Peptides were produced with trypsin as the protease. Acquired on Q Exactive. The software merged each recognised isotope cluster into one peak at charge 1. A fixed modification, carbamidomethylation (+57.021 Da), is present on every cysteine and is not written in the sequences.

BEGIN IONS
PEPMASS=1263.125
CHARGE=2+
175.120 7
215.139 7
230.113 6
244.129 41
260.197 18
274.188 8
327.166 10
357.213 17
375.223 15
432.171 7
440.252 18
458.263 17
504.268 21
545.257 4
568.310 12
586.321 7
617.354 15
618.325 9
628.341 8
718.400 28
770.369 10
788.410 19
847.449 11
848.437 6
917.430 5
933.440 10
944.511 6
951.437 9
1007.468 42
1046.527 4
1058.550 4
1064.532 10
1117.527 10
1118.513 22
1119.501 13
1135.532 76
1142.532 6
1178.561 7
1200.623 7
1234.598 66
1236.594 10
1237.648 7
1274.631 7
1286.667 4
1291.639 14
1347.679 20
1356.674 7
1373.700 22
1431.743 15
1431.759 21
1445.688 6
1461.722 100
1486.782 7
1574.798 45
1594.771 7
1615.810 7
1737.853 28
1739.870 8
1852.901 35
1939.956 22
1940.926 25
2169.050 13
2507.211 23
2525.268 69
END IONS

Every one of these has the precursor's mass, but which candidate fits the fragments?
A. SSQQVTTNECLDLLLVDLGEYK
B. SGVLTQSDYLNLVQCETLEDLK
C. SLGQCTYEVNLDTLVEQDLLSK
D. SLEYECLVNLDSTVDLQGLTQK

Candidate B: SGVLTQSDYLNLVQCETLEDLK. b and y ion matches: 0 for A, 24 for B, 1 for C and 0 for D.

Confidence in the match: high
Peak labels: 215.139: int LT; 230.113: int TQ; 244.129: b3; 260.197: y2; 357.213: b4; 375.223: y3; 432.171: int TQSD; 440.252: b5-H2O; 458.263: b5; 504.268: y4; 568.310: b6-H2O; 586.321: b6; 617.354: y5; 718.400: y6; 770.369: b8-H2O; 847.449: y7; 933.440: b9-H2O; 951.437: b9; 1007.468: y8; 1046.527: b10-H2O; 1064.532: b10; 1117.527: y9-H2O; 1118.513: y9-NH3; 1135.532: y9; 1178.561: b11; 1234.598: y10; 1274.631: b12-NH3; 1291.639: b12; 1347.679: y11; 1373.700: b13-NH3; 1461.722: y12; 1574.798: y13; 1737.853: y14; 1852.901: y15; 1939.956: y16; 2169.050: y18